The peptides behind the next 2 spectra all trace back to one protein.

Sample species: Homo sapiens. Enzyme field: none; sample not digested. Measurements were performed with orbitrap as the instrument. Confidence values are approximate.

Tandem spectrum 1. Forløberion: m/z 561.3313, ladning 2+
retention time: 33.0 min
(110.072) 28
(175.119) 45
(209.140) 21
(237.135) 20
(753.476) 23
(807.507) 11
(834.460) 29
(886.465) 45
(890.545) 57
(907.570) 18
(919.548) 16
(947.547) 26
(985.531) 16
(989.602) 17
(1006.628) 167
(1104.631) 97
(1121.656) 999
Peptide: DVHNRIVIR (high)
Assigned peaks:
175.12  y1
907.57  y7
1006.63  y8
834.46  b7
947.55  b8
753.48  y6-NH3
890.55  y7-NH3
989.60  y8-NH3
919.55  a8
1121.66  precursor
110.07  imm(H)

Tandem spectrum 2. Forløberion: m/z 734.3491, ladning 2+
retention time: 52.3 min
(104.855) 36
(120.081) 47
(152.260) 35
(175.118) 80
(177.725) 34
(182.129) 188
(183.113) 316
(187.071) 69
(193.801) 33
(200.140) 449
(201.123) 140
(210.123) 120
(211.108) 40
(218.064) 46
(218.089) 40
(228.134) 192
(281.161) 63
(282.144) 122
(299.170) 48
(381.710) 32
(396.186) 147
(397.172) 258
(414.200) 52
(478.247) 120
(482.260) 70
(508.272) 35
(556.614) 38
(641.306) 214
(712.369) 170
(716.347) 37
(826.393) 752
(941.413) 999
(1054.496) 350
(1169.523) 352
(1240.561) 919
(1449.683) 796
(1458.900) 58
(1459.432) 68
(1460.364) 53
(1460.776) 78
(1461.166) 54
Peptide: QVADIDGQYAMTR (high)
Assigned peaks:
175.12  y1
478.25  y4
641.31  y5
826.39  y7
941.41  y8
1054.50  y9
1169.52  y10
1240.56  y11
228.13  b2
299.17  b3
414.20  b4
210.12  b2-H2O
211.11  b2-NH3
281.16  b3-H2O
282.14  b3-NH3
396.19  b4-H2O
397.17  b4-NH3
200.14  a2
187.07  internal AD

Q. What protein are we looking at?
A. Catenin beta-1 (CTNNB1, P35222).

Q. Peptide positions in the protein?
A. QVADIDGQYAMTR (78-90), DVHNRIVIR (583-591).

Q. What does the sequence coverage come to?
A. 22 of its 781 residues (3%).